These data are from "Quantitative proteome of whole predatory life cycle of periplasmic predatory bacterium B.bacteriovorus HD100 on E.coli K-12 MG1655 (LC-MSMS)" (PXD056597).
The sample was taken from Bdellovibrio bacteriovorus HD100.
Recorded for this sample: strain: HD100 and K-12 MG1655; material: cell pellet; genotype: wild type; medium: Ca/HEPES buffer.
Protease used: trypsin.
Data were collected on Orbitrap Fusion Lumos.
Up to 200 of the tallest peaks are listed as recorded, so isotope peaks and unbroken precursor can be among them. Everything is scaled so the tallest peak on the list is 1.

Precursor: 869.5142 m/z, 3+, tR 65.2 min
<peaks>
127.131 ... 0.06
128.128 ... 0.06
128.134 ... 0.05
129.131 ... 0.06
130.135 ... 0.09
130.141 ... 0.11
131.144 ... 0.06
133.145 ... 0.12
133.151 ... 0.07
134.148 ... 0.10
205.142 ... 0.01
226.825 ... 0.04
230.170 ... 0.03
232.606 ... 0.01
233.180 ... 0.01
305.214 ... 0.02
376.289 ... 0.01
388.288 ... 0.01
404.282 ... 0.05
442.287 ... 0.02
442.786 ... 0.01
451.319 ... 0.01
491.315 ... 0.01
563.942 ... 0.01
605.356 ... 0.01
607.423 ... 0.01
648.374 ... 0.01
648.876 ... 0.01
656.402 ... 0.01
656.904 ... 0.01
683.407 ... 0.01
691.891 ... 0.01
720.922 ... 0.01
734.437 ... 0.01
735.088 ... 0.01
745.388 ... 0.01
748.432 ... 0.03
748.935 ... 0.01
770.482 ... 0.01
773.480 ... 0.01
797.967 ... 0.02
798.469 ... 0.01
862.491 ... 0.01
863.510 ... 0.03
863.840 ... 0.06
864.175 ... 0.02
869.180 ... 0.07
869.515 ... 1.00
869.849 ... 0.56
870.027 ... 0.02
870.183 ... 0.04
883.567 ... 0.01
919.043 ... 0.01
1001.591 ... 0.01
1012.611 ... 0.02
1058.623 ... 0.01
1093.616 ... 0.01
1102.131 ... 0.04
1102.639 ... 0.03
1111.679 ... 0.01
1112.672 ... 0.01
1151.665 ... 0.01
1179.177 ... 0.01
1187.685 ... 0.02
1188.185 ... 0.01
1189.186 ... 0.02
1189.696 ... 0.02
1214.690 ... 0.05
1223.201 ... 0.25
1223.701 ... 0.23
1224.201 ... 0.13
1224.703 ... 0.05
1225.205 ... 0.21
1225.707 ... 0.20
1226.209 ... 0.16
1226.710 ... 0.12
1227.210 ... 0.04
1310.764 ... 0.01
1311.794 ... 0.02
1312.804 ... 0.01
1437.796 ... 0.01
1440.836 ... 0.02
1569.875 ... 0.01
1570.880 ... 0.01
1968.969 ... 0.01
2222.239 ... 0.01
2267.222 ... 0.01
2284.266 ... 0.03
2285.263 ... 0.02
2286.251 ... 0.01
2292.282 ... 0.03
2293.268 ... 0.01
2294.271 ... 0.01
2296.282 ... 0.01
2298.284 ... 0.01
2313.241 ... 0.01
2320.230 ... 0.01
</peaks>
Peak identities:
127.131	reporter ion
128.128	reporter ion
128.134	reporter ion
129.131	reporter ion
130.135	reporter ion
130.141	reporter ion
131.144	reporter ion
133.145	reporter ion
133.151	reporter ion
134.148	reporter ion
305.214	whole tag
376.289	a1
404.282	b1
442.287	y4(2+)
442.786	y4(2+)+i
491.315	b2
605.356	b3
607.423	y2
648.374	b6(2+)
648.876	b6(2+)+i
656.402	y8(2+)
656.904	y8(2+)+i
691.891	b7(2+)
720.922	y9(2+)
735.088	y13(3+)
748.432	b8(2+)
748.935	b8(2+)+i
770.482	y3
797.967	b9(2+)
798.469	b9(2+)+i
862.491	b10(2+)
863.510	parent-H2O(3+)
863.840	parent-NH3(3+)
864.175	parent-NH3(3+)+i
869.515	parent(3+)
869.849	parent(3+)+i
870.183	parent(3+)+2i
883.567	y4
1001.591	y11(2+)
1012.611	y5
1058.623	y12(2+)
1093.616	y13-NH3(2+)
1102.131	y13(2+)
1102.639	y13(2+)+i
1111.679	y6
1311.794	y8
1312.804	y8+i
1440.836	y9
1569.875	y10
1570.880	y10+i
Rank 1: [TMTpro]-VSNK[TMTpro]EESLVEIYK[TMTpro]R
Est. probability: 99%
Competing matches: nothing close
Mods: a TMTpro tag on the N-terminus, a TMTpro tag on K4 and a TMTpro tag on K13 | Precursor error: -2.0 ppm | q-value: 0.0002 | Protein: DNA-directed RNA polymerase subunit beta (rpoB, Q6MJ09) | Protein's organism: Bdellovibrio bacteriovorus | Measured neutral mass: 2605.521 Da